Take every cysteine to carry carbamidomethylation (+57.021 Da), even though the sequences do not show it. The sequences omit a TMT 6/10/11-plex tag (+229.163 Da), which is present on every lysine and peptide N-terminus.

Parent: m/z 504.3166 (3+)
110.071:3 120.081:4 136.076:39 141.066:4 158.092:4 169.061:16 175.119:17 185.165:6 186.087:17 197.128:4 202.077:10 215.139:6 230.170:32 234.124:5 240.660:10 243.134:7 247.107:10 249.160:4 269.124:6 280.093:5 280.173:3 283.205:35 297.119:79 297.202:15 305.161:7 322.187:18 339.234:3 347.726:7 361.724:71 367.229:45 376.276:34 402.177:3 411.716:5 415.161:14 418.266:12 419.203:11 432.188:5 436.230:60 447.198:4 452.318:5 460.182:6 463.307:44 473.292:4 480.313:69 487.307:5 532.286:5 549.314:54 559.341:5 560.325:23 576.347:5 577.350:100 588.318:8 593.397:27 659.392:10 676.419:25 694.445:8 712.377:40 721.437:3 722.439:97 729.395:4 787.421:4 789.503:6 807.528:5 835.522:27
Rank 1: HLIELVNSK
Estimated confidence: confident
PTMs: only the fixed ones
Molecular formula: C63[13C]8H121N15[15N]2O18
Monoisotopic mass: 1509.9285 Da
Backbone bonds with an ion: 8 of 8
Observed mass: 1509.928 Da
Residues the ladder does not order: none
Explained peaks: {"376.276": "y1", "463.307": "y2", "577.350": "y3", "676.419": "y4", "789.503": "y5", "367.229": "b1", "480.313": "b2", "240.660": "b2^2+", "593.397": "b3", "297.202": "b3^2+", "722.439": "b4", "361.724": "b4^2+", "835.522": "b5", "418.266": "b5^2+", "559.341": "y3-H2O", "560.325": "y3-NH3", "280.173": "y3-H2O^2+", "659.392": "y4-NH3", "339.234": "a1", "452.318": "a2", "694.445": "a4", "807.528": "a5", "215.139": "int. IE-CO", "243.134": "int. IE", "110.071": "imm. H", "230.170": "cleaved tag"}

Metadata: Species sampled: Chryseobacterium sp. P567. A doxycycline-degrading bacterium, Chryseobacterium sp. WX1, was studied to understand the molecular basis of doxycycline degradation. Cells were grown in triplicate in degradation medium with or without doxycycline (50 mg/L) for 24 h, and proteomes were compared by TMT-labelled quantitative proteomics, with the pooled TMT sample fractionated into 14 runs. Conditions of this sample: strain: WX1; material: cells; time: 24 h; medium: doxycycline degradation medium. Enzyme: trypsin. Instrument: Orbitrap Exploris 480 (fragmentation by HCD).